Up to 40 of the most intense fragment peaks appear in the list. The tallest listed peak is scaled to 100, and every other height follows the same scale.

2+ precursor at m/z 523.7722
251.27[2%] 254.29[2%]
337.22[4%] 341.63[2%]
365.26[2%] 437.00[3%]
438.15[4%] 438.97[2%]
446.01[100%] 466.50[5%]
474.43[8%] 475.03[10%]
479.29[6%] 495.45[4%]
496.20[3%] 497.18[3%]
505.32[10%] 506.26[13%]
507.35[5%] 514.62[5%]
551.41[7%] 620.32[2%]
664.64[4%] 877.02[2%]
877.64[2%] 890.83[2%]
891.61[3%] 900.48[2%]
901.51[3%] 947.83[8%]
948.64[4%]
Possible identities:
1. VGPEIC(cam)MLK (confidence 0.98)
Mods: carbamidomethylation on C6
Calculated monoisotopic mass: 1045.5300 Da
Mass error: -0.2 ppm
Cleavages seen: 6 of 8
Taxon: Oryza sativa
Order not shown by the fragments: C6-L8
Assigned peaks:
| m/z | ion |
|---|---|
| 551.41 | y4 |
| 664.64 | y5 |
| 890.83 | y7 |
| 446.01 | y7++ |
| 947.83 | y8 |
| 474.43 | y8++ |
| 254.29 | b3 |
| 900.48 | b8 |
| 365.26 | b4-H2O |
| 948.64 | y8 iso1 |

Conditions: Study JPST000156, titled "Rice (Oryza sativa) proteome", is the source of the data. The sample was taken from Oryza sativa. Sample details: material: undifferentiated cultured cells; extract: tryptic digest. The enzyme used for digestion was trypsin. Recorded on LTQ Orbitrap. Fragment m/z values are accurate only to about 0.5.